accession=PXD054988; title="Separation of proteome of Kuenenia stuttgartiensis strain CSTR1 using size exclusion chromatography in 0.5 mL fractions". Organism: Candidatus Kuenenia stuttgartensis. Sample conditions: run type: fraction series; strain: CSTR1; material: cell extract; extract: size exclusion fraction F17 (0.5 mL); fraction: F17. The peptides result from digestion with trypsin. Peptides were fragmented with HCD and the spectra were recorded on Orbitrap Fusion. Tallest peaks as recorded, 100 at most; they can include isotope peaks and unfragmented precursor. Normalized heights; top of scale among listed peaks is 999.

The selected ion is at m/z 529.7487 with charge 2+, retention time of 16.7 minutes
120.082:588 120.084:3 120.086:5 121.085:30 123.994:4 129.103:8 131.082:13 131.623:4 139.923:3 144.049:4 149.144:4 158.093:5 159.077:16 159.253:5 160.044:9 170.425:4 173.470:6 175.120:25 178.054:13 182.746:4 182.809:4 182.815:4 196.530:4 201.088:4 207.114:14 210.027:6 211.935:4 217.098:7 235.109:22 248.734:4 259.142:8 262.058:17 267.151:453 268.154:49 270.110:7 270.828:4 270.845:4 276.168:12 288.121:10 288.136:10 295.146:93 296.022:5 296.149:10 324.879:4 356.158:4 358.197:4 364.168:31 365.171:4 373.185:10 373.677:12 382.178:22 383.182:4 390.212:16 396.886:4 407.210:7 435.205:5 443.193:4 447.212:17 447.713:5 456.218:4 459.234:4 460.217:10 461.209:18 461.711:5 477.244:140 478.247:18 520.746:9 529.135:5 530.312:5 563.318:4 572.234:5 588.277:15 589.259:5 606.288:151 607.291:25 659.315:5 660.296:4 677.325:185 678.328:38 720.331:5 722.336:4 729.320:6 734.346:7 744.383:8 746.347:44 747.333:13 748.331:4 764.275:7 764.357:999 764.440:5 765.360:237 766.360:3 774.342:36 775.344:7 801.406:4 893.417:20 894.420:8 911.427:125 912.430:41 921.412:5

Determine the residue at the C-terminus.
Arginine [R].

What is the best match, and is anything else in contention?
FFSAESNTR (0.99)

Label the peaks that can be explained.
imm F 120.082 | imm F M+1 121.085 | internal-SA-CO 131.082 | y1-NH3 158.093 | internal-SA 159.077 | y1 175.120 | internal-AE 201.088 | internal-FS-CO 207.114 | internal-FS-H2O 217.098 | internal-FS 235.109 | y2-NH3 259.142 | a2 267.151 | a2 M+1 268.154 | internal-SAE-H2O 270.110 | y2 276.168 | internal-SAE 288.121 | b2 295.146 | b2 M+1 296.149 | b3-H2O 364.168 | b3-H2O M+1 365.171 | y3-NH3 373.185 | y7-H2O++ 373.677 | b3 382.178 | b3 M+1 383.182 | y3 390.212 | b4-H2O 435.205 | y8-H2O++ 447.212 | y8-H2O++ M+1 447.713 | y8++ 456.218 | y4-H2O 459.234 | y4-NH3 460.217 | y4 477.244 | y4 M+1 478.247 | prec-H2O++ 520.746 | y5-H2O 588.277 | y5-NH3 589.259 | y5 606.288 | y5 M+1 607.291 | y6-H2O 659.315 | y6-NH3 660.296 | y6 677.325 | y6 M+1 678.328 | y7-H2O 746.347 | y7-NH3 747.333 | y7-NH3 M+1 748.331 | y7 764.357 | y7 M+1 765.360 | y7 M+2 766.360 | y8-H2O 893.417 | y8-H2O M+1 894.420 | y8 911.427 | y8 M+1 912.430

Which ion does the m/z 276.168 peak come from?
Assignment for m/z 276.168: y2, i.e. the last 2 residues (TR), charge 1+.